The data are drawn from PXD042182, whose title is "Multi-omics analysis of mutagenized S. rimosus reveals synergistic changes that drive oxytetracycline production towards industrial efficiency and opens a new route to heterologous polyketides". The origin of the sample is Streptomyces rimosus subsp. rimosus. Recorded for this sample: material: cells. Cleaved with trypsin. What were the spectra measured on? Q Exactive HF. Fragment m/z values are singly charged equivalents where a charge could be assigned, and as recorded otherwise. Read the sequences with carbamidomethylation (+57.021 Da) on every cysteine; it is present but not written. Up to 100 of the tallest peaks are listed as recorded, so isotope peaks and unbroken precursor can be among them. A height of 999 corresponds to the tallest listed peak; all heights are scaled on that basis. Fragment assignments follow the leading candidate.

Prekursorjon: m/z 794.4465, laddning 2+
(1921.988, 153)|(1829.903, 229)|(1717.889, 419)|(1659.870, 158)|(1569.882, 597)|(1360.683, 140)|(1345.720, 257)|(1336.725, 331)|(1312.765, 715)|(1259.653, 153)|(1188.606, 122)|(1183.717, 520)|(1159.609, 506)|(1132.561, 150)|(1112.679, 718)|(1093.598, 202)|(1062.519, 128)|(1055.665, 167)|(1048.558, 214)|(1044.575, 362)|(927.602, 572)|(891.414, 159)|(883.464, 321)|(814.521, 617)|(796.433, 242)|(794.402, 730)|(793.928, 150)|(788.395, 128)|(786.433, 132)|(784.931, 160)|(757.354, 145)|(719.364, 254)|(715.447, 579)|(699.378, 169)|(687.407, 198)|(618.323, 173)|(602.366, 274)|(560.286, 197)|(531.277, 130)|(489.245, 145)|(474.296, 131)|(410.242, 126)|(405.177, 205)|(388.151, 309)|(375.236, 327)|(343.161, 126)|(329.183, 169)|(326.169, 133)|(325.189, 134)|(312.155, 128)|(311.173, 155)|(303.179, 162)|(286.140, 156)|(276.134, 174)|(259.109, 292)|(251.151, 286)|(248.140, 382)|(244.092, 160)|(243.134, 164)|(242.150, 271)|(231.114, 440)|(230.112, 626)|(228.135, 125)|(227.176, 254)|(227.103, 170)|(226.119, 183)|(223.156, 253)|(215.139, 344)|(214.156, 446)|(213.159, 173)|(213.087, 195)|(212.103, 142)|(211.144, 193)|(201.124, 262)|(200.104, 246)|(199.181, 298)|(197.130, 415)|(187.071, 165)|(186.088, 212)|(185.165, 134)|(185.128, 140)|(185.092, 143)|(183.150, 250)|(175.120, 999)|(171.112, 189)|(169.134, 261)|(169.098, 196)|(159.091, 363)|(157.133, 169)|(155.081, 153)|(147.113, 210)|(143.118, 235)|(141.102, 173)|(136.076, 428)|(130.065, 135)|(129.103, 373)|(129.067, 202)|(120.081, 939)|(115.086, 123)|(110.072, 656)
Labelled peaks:
175.12  y_1 +R
375.24  y_3 +SL
602.37  y_5 +NI
715.45  y_6 +L
814.52  y_7 +V
927.60  y_8 +L
1055.67  y_9 +Q
1112.68  y_10 +G
1183.72  y_11 +A
1312.77  y_12 +E
276.13  b_2 +QF
405.18  b_3 +E
259.11  b_2-NH3
388.15  b_3-NH3
757.35  b_7-NH3
248.14  a_2
120.08  immonium F
Sequence: QFEAGQLVLNISLR (very high)
Modified residues: none
Elemental formula: C71H118N20O21
Calculated monoisotopic mass: 1586.8780 Da
Intensity explained: 29%
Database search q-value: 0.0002
Protein: Alanine dehydrogenase (SRIMR7_37745, A0ABY3ZEW4)
Organism: Streptomyces rimosus
Precursor neutral mass: 1586.878 Da
Residues whose order the peaks leave open: Q1-F2, N10-I11, S12-L13